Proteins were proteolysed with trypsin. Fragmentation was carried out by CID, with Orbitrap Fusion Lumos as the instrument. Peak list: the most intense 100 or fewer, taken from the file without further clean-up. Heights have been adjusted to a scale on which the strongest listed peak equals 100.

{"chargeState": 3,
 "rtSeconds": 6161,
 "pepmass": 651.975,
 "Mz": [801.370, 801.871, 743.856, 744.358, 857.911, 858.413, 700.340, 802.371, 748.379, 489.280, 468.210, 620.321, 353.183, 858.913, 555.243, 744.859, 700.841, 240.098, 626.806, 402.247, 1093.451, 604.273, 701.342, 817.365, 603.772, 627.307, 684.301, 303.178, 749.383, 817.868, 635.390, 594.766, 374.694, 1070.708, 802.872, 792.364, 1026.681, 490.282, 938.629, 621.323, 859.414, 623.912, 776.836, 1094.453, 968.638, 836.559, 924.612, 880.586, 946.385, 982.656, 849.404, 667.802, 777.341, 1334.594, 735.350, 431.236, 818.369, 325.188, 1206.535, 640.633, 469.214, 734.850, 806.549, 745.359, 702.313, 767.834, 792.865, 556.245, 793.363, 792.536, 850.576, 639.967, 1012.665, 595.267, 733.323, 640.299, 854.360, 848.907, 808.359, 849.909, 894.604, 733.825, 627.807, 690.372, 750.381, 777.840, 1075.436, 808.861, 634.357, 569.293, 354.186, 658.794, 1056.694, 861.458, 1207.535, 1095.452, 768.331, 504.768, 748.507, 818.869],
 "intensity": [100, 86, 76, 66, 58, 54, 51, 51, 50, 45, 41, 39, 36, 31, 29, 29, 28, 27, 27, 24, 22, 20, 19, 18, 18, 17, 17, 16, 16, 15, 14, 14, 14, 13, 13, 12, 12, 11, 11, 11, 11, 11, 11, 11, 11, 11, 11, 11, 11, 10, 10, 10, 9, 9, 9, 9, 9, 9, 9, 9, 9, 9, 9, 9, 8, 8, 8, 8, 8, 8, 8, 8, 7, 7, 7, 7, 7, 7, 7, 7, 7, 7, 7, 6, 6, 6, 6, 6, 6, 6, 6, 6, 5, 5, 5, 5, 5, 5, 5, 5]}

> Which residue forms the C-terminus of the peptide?
Arginine [R].

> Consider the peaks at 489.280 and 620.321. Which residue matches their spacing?
A difference of 131.041 is observed; it matches methionine (M), residue mass 131.040.

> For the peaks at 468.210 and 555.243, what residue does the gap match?
That is a gap of 87.033, so it matches serine (S) (residue mass 87.032).

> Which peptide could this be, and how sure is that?
* (-17.03)-QQLDSFDEFIQMSVQR, near certain, 99%

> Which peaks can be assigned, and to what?
mz,ion
240.10,b2
303.18,y2
325.19,a3
353.18,b3
354.19,b3 isotope
374.69,y6²⁺
402.25,y3
431.24,y7²⁺
468.21,b4
469.21,b4 isotope
489.28,y4
490.28,y4 isotope
504.77,y8²⁺
555.24,b5
556.25,b5 isotope
569.29,y9²⁺
620.32,y5
621.32,y5 isotope
626.81,y10²⁺
627.31,y10²⁺ isotope
627.81,y10²⁺ 2nd isotope
684.30,b6-H2O
700.34,y11²⁺
700.84,y11²⁺ isotope
701.34,y11²⁺ 2nd isotope
702.31,b6
734.85,y12-H2O²⁺
735.35,y12-NH3²⁺
743.86,y12²⁺
744.36,y12²⁺ isotope
744.86,y12²⁺ 2nd isotope
745.36,y12²⁺ 3rd isotope
748.38,y6
749.38,y6 isotope
750.38,y6 2nd isotope
792.36,y13-H2O²⁺
792.87,y13-H2O²⁺ isotope
793.36,y13-H2O²⁺ 2nd isotope
801.37,y13²⁺
801.87,y13²⁺ isotope
802.37,y13²⁺ 2nd isotope
802.87,y13²⁺ 3rd isotope
848.91,y14-H2O²⁺
849.40,y14-NH3²⁺
849.91,y14-NH3²⁺ isotope
857.91,y14²⁺
858.41,y14²⁺ isotope
858.91,y14²⁺ 2nd isotope
859.41,y14²⁺ 3rd isotope
861.46,y7
946.39,b8
1075.44,b9-H2O
1093.45,b9
1094.45,b9 isotope
1095.45,b9 2nd isotope
1206.54,b10
1207.54,b10 isotope
1334.59,b11

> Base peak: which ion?
The ion y13²⁺ gives the peak at m/z 801.370; it corresponds to the last 13 residues (DSFDEFIQMSVQR), charge 2+.

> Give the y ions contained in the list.
y2, y3, y4, y5, y6, y7, y8, y9, y10, y11, y12, y13 and y14.